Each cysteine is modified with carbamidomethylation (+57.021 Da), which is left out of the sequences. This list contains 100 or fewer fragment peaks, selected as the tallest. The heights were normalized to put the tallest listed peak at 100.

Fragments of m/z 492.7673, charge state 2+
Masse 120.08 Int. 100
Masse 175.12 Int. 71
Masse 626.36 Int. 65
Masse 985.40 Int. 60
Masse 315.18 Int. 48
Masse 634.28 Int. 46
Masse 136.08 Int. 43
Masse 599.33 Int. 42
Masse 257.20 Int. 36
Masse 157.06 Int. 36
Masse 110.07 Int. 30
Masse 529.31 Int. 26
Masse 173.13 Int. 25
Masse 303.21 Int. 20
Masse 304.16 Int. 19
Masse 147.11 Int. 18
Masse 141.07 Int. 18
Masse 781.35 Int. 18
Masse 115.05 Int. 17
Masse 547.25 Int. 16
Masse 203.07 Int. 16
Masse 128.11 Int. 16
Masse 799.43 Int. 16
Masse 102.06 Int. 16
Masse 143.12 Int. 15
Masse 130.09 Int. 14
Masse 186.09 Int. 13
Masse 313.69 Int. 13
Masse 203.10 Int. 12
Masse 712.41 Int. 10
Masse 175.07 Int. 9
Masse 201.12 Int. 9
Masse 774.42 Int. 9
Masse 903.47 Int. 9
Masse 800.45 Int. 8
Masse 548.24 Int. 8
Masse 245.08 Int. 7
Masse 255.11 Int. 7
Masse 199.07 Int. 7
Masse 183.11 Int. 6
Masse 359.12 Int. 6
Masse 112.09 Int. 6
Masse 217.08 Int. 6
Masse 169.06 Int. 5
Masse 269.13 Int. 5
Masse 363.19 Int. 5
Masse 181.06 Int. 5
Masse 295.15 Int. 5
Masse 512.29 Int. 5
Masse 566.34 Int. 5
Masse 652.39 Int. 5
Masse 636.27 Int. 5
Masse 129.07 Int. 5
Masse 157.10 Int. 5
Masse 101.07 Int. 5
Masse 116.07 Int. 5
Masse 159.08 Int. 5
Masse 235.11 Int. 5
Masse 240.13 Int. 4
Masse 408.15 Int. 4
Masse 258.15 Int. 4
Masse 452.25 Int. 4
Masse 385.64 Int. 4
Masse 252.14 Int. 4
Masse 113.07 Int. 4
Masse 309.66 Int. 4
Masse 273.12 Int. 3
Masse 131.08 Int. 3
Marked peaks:
175.12  y1 +R
512.29  y4 +SIH
599.33  y5 +S
712.41  y6 +I
799.43  y7 +S
186.09  b2 +NA
273.12  b3 +S
295.15  y2-17
169.06  b2-17
255.11  b3-18
110.07  imm. H
112.09  imm. R-17
Likeliest peptide: NASISSIHR - 99%
Mods: none
Monoisotopic mass: 983.5148 Da
Precursor mass error: +5.3 ppm
Backbone bonds with an ion: 5 of 8
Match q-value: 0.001
Measured neutral mass: 983.520 Da

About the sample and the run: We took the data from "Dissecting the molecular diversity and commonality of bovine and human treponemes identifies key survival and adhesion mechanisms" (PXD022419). Sample details: organism: Treponema sp. T19; material: cell pellet. Enzyme: trypsin. Instrument = Q Exactive.